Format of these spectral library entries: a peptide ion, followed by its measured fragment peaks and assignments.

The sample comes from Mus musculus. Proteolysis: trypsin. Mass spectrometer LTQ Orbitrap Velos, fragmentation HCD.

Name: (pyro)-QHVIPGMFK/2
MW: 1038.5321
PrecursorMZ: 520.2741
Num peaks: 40
72.081 18 immonium V
84.045 8 a1
84.081 25 immonium K-NH3
86.097 82 immonium L/I
89.060 8
104.053 7 immonium M
110.071 26 immonium H
120.081 60 immonium F
129.102 37 y1-H2O
130.086 18 y1-NH3
133.085 8
136.075 13
147.113 27 y1
149.045 8
155.081 20 int PG
160.043 7
167.055 10
169.133 6
173.128 8
175.118 20
177.103 6
178.054 12
192.015 12
210.025 34
221.100 31 a2
235.108 13
249.098 100 b2
258.136 6
281.052 7
286.121 20 int PGM
294.182 17 y2
299.061 30
320.173 11 a3
344.977 8
348.166 49 b3
405.193 12
461.252 7 b4
482.244 7 y4
518.275 8
579.295 27 y5
How sure: secure, 99%

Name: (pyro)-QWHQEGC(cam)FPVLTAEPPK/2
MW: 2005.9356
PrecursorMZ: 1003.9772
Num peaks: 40
147.113 9 y1
169.097 5
169.133 7 int PV-CO
195.113 5 int PP
197.128 8 int PV
213.123 4
226.155 13 y2-H2O
240.136 4
244.165 61 y2
256.130 3
266.122 8 int HQ
306.119 6
310.215 4 int PVL
323.209 7 y3-H2O
341.218 100 y3
393.251 6
407.180 16 a3
408.195 4
411.261 3 int PVLT
435.177 30 b3
452.206 18 int WHQ
483.309 3
507.295 3
535.244 5 a4
563.235 27 b4
611.340 4 int PVLTAE
642.348 4 y6
692.276 12 b5
749.300 9 b6
818.323 6
865.482 6
881.332 6 a7
892.301 3 b7-NH3
909.331 14 b7
951.554 4 y9
965.393 7
1028.402 7 a8
1039.380 3 b8-NH3
1056.396 18 b8
1252.524 6 b10
How sure: secure, 99%

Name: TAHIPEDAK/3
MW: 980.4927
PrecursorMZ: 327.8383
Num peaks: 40
70.066 72 immonium P
74.061 30 y1 2+
84.045 26 immonium E-H2O
84.081 68 immonium K-NH3
86.097 100 immonium L/I
89.060 49
98.984 35
103.039 35
110.071 81 immonium H
115.087 13
120.081 12
129.102 63 y1-H2O
130.086 33 y1-NH3
133.086 45
136.074 10
147.067 10
147.113 46 y1
157.134 12
175.119 36
177.112 12
181.108 14 int AH-CO
191.091 11
192.074 14
199.180 11
209.103 61 int AH
218.149 45 y2
223.155 17 int HI-CO
227.103 11 int PE
235.118 13
251.151 12 int HI
283.180 16
292.139 21 b3-H2O
293.122 21
310.150 43 b3
322.187 16 int AHI
333.177 14 y3
342.128 20 int PED
402.244 15
515.326 14
559.274 16 y5
How sure: secure, 99%